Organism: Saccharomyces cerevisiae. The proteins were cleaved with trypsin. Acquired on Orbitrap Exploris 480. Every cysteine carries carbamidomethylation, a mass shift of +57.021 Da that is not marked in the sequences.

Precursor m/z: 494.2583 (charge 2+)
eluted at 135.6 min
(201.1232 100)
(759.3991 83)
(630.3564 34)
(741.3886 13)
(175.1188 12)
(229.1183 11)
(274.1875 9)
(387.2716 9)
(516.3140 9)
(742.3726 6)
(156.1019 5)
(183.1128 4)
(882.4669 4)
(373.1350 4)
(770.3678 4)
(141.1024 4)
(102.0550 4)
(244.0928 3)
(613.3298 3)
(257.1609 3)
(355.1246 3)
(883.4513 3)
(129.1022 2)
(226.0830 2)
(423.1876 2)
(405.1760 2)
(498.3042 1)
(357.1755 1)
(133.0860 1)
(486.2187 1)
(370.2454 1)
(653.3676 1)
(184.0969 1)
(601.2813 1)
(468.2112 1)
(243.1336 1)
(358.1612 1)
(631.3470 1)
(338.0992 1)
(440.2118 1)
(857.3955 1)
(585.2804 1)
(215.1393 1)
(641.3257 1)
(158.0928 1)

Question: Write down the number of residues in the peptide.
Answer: 8 residues.

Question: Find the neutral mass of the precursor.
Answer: 986.502 Da; that is (m/z − 1.00728) times 2.

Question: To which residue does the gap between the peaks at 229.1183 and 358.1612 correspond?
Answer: It works out to 129.0429, which fits glutamate (E) (residue mass 129.0426).

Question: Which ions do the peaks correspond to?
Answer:
- a2+, 201.1232
- y6+, 759.3991
- y5+, 630.3564
- y6-H2O+, 741.3886
- y1+, 175.1188
- b2+, 229.1183
- y2+, 274.1875
- y3+, 387.2716
- y4+, 516.3140
- y6-NH3+, 742.3726
- internal ENE, 373.1350
- immonium E, 102.0550
- internal EN, 244.0928
- y5-NH3+, 613.3298
- y2-NH3+, 257.1609
- internal ENE-H2O, 355.1246
- internal EN-H2O, 226.0830
- y4-H2O+, 498.3042
- internal IEN, 357.1755
- internal IENE, 486.2187
- y3-NH3+, 370.2454
- internal IE, 243.1336
- b3+, 358.1612
- internal IE-CO, 215.1393
- y1-NH3+, 158.0928

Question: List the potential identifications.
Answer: DIENEIVR (confidence 99%)

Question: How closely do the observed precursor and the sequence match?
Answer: The calculated m/z equals 494.2589; accordingly, the error equals -1.2 ppm.

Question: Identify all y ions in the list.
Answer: y1, y2, y3, y4, y5 and y6.